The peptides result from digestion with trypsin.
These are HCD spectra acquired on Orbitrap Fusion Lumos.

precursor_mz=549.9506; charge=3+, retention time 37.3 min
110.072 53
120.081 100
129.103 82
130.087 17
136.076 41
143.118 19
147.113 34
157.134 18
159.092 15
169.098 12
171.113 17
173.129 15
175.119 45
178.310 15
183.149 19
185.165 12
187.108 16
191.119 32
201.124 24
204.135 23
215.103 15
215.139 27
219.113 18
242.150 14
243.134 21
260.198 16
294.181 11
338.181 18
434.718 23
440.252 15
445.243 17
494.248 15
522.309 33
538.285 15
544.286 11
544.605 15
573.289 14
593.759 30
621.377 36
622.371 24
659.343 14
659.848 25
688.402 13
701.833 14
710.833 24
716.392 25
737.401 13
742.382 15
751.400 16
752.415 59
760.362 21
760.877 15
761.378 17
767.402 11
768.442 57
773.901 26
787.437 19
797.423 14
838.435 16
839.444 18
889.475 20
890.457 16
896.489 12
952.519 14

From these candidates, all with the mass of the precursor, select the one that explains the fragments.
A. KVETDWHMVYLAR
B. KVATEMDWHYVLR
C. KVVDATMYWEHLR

A.

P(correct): 0.99
Fragment ions:
mz,ion
175.119,y1
522.309,y4
621.377,y5
752.415,y6
889.475,y7
445.243,y7++
538.285,y8++
710.833,y11++
760.362,y12++
573.289,b5
701.833,b11++
440.252,b4-H2O
110.072,imm(H)
136.076,imm(Y)
159.092,imm(W)